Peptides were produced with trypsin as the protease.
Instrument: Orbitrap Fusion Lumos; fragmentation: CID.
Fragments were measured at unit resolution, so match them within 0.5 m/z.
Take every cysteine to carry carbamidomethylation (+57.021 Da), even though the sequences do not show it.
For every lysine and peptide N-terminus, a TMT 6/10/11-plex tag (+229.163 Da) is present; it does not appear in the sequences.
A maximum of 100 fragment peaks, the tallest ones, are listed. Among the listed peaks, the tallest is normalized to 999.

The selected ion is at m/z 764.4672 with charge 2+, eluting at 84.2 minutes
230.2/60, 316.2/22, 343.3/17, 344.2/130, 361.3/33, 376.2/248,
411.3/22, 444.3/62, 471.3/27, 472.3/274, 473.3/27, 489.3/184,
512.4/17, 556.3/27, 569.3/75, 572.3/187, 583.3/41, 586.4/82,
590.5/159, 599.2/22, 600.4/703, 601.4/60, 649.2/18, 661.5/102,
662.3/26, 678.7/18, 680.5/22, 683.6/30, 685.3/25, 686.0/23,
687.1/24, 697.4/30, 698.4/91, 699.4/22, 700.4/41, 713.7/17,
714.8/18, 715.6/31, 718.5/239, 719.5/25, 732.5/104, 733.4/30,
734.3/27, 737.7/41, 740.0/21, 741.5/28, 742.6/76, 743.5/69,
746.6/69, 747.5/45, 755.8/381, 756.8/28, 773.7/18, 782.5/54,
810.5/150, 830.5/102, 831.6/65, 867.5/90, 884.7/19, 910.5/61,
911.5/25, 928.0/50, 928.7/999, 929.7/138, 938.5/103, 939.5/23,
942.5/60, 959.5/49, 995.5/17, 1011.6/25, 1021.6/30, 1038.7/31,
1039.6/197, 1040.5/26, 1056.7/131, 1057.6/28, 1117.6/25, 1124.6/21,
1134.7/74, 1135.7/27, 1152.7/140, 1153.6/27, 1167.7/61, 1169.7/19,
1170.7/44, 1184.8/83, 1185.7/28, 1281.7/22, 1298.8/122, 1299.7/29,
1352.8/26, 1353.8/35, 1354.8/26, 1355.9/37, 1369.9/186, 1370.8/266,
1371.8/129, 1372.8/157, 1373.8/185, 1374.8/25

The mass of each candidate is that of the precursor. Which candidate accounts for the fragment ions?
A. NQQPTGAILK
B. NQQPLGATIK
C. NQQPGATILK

B, namely NQQPLGATIK.

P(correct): 99%
Explained peaks: 316.2 -> a1 | 344.2 -> b1 | 376.2 -> y1 | 444.3 -> a2 | 472.3 -> b2 | 473.3 -> b2+i | 489.3 -> y2 | 572.3 -> a3 | 583.3 -> b3-NH3 | 590.5 -> y3 | 600.4 -> b3 | 601.4 -> b3+i | 661.5 -> y4 | 662.3 -> y4+i | 680.5 -> b4-NH3 | 697.4 -> b4 | 700.4 -> y5-H2O | 718.5 -> y5 | 719.5 -> y5+i | 755.8 -> prec-H2O²⁺ | 782.5 -> a5 | 810.5 -> b5 | 867.5 -> b6 | 928.7 -> y7 | 929.7 -> y7+i | 938.5 -> b7 | 939.5 -> b7+i | 1011.6 -> a8 | 1021.6 -> b8-H2O | 1038.7 -> y8-H2O | 1039.6 -> b8 | 1040.5 -> b8+i | 1056.7 -> y8 | 1057.6 -> y8+i | 1124.6 -> a9 | 1134.7 -> b9-H2O | 1152.7 -> b9 | 1153.6 -> b9+i | 1167.7 -> y9-NH3 | 1184.8 -> y9 | 1185.7 -> y9+i